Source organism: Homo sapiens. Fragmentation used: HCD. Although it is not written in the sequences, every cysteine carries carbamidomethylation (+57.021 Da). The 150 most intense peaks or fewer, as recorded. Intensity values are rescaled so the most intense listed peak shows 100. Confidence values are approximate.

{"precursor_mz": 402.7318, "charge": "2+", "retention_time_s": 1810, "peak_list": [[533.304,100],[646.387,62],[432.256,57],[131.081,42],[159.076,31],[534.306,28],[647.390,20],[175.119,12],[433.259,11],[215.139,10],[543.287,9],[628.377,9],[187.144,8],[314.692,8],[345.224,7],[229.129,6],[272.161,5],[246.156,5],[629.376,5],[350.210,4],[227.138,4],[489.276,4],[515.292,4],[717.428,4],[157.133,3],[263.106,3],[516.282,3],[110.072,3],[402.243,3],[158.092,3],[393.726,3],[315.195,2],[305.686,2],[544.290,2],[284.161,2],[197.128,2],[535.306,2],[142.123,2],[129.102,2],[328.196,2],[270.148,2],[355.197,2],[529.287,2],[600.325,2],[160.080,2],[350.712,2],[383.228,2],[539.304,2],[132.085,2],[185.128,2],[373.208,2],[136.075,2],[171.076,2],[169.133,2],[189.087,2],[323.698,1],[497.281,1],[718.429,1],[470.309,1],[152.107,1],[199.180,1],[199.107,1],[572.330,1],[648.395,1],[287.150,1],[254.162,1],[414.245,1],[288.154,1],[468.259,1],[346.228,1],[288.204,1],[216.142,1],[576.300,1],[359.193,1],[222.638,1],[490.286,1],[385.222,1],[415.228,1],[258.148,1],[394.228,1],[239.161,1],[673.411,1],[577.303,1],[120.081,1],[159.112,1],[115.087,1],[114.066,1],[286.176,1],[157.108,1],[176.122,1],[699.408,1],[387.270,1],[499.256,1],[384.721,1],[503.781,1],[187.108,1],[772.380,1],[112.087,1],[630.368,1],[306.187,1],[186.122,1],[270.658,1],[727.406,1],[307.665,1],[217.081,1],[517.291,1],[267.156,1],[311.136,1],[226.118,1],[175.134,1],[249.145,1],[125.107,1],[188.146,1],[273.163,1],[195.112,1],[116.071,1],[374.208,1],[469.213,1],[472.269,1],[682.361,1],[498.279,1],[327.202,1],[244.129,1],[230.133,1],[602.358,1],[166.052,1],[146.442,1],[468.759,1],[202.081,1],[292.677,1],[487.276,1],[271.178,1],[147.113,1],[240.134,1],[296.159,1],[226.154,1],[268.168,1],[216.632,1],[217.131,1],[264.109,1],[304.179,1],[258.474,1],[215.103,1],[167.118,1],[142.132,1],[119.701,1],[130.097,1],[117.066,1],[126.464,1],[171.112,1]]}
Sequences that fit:
1. SALTSVAR (confidence 0.99)
PTMs: none
Monoisotopic mass: 803.4501 Da
Mass error: -1.3 ppm
Explained intensity: 85%
Bonds covered: 7 of 7
Protein: Prolyl 4-hydroxylase subunit alpha-3 (P4HA3, Q7Z4N8)
Residues: 32-39
Taxon: Homo sapiens
Measured neutral mass: 803.449 Da
Residues the ladder does not order: none
Labelled peaks: y1 +R (175.119), y2 +A (246.156), y3 +V (345.224), y4 +S (432.256), y4++ (216.632), y5 +T (533.304), y5++ (267.156), y6 +L (646.387), y6++ (323.698), y7 +A (717.428), b2 +SA (159.076), b3 +L (272.161), b4 +T (373.208), y1-H2O (157.108), y1-NH3 (158.092), y2-NH3 (229.129), y3-NH3 (328.196), y4-H2O (414.245), y4-NH3 (415.228), y5-H2O (515.292), y5-NH3 (516.282), y5-H2O++ (258.148), y6-H2O (628.377), y6-H2O++ (314.692), y7-H2O (699.408), y7-H2O++ (350.210), b4-H2O (355.197), a2 (131.081), precursor-H2O++ (393.726), int. AL-CO (157.133), int. SV-CO (159.112), int. TS-H2O (171.076), int. VA (171.112), int. AL (185.128), int. SV (187.108), int. LT-CO (187.144), int. TS (189.087), int. LT-H2O (197.128), int. LT (215.139), int. ALT (286.176), int. TSV (288.154), int. TSVA (359.193), imm R-NH3 (112.087), a2 isotope (132.085), b2 isotope (160.080), y1 isotope (176.122), int. LT-CO isotope (188.146), int. LT isotope (216.142), y2-NH3 isotope (230.133), b3 isotope (273.163), y6-H2O++ isotope (315.195), y3 isotope (346.228), y7-H2O++ isotope (350.712), b4 isotope (374.208), precursor-H2O++ isotope (394.228), y4 isotope (433.259), y5 isotope (534.306), y5 2nd isotope (535.306), y6-H2O isotope (629.376), y6 isotope (647.390), y6 2nd isotope (648.395), y7 isotope (718.429)